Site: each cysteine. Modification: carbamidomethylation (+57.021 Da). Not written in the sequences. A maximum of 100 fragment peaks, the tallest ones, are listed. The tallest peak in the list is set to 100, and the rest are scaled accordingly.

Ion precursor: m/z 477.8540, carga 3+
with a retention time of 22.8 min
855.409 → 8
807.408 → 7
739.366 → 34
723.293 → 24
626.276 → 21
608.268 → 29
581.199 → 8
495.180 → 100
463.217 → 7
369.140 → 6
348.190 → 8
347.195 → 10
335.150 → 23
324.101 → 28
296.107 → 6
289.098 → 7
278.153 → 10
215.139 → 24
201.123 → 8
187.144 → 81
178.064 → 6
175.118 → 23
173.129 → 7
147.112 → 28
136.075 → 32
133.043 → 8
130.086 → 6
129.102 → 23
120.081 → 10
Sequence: YCQEQDLCCR, probability 0.99
Chemical formula: C55H86N18O21S3 | Monoisotopic mass: 1430.5377 Da | Precursor mass error: +1.7 ppm | Intensity explained: 49% | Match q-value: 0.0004 | Source protein: Tubulointerstitial nephritis antigen like 1 (TINAGL1, A0A8C0P6B8) | Organism: Canis lupus | Order not shown by the fragments: Y1-C2, Q3-E4
Identified fragments: 175.118 (y1 +R), 335.150 (y2 +C), 495.180 (y3 +C), 608.268 (y4 +L), 723.293 (y5 +D), 324.101 (b2 +YC), 581.199 (b4 +QE), 296.107 (a2), 289.098 (int(CQ)), 133.043 (Imm-C(cam)), 136.075 (Imm-Y)

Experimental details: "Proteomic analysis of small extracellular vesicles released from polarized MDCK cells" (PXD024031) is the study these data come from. This one is from Canis lupus familiaris. Serum-free media cleared by stepwise centrifugation and 0.22 µm filtration; sEVs pelleted by ultracentrifugation (P100); TCA precipitation; DTT/iodoacetic acid; trypsin; SCX and C18 tip cleanup; EASY-nLC 1200 with Q Exactive Plus, data-dependent MS/MS. Recorded for this sample: strain: MDCK; material: small extracellular vesicles (100,000 g pellet) from conditioned medium; medium: culture medium without fetal bovine serum. For digestion, trypsin was used.